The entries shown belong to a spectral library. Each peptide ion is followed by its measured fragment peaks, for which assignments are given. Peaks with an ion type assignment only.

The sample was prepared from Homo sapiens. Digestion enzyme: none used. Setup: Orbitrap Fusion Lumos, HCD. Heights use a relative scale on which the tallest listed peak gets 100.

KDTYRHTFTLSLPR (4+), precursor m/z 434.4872
```
120.081 | 17 imm(F)
136.076 | 2 imm(Y)
136.589 | 3 y2^2
158.092 | 2 y1-17
173.128 | 10 int. LS-28
175.119 | 17 y1
187.144 | 7 int. TL-28
201.123 | 4 int. LS
215.139 | 2 int. TL
221.128 | 4 int. TF-28
226.118 | 2 b2-18
227.102 | 3 b2-17
244.129 | 3 b2
249.123 | 2 int. TF
254.161 | 2 y2-18
255.145 | 20 y2-17
272.171 | 58 y2
284.185 | 9 y5-18^2
385.258 | 14 y3
392.690 | 3 b6-17^2
401.203 | 6 b6^2
442.721 | 8 b7-18^2
451.727 | 13 b7^2
454.277 | 2 y4-18
472.287 | 100 y4
516.256 | 8 b8-18^2
525.261 | 19 b8^2
566.780 | 29 b9-18^2
567.356 | 3 y5-18
575.785 | 23 b9^2
585.373 | 48 y5
623.322 | 5 b10-18^2
632.328 | 5 b10^2
666.838 | 8 b11-18^2
668.409 | 2 y6-18
675.843 | 6 b11^2
686.418 | 8 y6
801.402 | 3 b6
```
Posterior probability: 99%

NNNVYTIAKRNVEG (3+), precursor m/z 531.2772
```
136.076 | 27 imm(Y)
187.071 | 10 y2-18
212.066 | 39 b2-17
229.093 | 38 b2
326.109 | 6 b3-17
387.217 | 5 y7^2
443.758 | 12 y8^2
494.282 | 71 y9^2
566.804 | 9 y10-18^2
574.296 | 16 y5
575.814 | 100 y10^2
625.347 | 48 y11^2
673.852 | 23 y12-17^2
682.370 | 63 y12^2
702.387 | 13 y6
730.878 | 13 y13-17^2
739.394 | 29 y13^2
773.424 | 42 y7
886.506 | 21 y8
987.557 | 30 y9
1150.623 | 21 y10
```
Posterior probability: 99%